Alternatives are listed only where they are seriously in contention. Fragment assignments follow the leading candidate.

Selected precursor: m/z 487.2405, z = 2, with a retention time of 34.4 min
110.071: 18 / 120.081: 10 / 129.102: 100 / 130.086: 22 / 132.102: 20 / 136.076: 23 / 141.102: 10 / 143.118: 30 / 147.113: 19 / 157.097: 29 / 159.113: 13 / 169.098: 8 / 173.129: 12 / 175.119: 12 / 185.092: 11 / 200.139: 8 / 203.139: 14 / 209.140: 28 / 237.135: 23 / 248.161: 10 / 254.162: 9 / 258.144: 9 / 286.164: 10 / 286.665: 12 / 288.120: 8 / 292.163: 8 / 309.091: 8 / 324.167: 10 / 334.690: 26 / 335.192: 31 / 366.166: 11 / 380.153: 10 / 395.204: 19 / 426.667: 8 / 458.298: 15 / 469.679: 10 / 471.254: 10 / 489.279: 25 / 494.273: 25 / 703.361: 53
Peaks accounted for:
- 366.17: y3 +PSY
- 237.14: b2 +HV
- 324.17: b3 +S
- 395.20: b4 +A
- 494.27: b5 +V
- 209.14: a2
- 258.14: internal VSA
- 110.07: immonium H
- 136.08: immonium Y
Putative peptide: HVSAVNPSY
Est. probability: 0.99
Modifications: none
Molecular formula: C43H64N12O14
Precursor mass error: -0.0 ppm
Residues whose order the peaks leave open: H1-V2, P7-Y9

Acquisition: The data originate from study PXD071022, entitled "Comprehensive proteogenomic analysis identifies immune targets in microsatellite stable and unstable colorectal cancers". The sample is from Homo sapiens. The workflow contained no protease digestion step. Instrument: Orbitrap Ascend.